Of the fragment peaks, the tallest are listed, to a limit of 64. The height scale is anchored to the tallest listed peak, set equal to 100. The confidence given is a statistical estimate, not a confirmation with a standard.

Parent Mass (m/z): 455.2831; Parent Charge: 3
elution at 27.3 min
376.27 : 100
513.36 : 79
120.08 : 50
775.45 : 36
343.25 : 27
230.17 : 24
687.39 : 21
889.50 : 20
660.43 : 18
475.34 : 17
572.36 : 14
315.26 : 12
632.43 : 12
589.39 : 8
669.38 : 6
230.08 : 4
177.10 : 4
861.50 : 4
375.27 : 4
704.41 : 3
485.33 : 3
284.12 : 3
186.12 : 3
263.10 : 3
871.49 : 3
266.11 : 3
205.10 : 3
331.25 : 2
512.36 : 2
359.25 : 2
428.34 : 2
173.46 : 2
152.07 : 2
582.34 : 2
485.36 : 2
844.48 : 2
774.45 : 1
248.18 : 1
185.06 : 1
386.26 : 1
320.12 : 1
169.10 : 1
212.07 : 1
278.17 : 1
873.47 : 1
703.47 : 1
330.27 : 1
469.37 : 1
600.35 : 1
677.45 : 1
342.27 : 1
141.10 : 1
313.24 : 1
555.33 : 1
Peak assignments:
376.27 → y1
475.34 → y2
589.39 → y3
704.41 → y4
343.25 → b1
513.36 → b3
660.43 → b4
775.45 → b5
889.50 → b6
359.25 → y1-NH3
572.36 → y3-NH3
687.39 → y4-NH3
871.49 → b6-H2O
315.26 → a1
428.34 → a2
485.36 → a3
632.43 → a4
861.50 → a6
177.10 → int. GF-CO
205.10 → int. GF
230.08 → int. DN
263.10 → int. FD
320.12 → int. GFD
120.08 → F immonium
230.17 → tag ion
ID: [TMT6plex]-ILGFDNVK[TMT6plex] - 0.99
Modified residues: a TMT 6/10/11-plex tag on the N-terminus and a TMT 6/10/11-plex tag on K8; Chemical formula: C58[13C]8H108N12[15N]2O16; Calculated mass: 1362.8277 Da; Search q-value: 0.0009; Observed mass: 1362.827 Da; Order not shown by the fragments: L2-G3

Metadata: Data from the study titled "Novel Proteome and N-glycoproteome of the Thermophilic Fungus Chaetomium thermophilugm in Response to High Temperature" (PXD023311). The sample was taken from Thermochaetoides thermophila. Sample conditions: strain: CGMCC 3.17990; material: mycelium; medium: CCM medium; time: 3 days growth; temperature: 30, 50 and 55 °C mixed in one TMT set; fraction: 17. The protease used was trypsin. Spectra from Q Exactive Plus, fragmentation method HCD.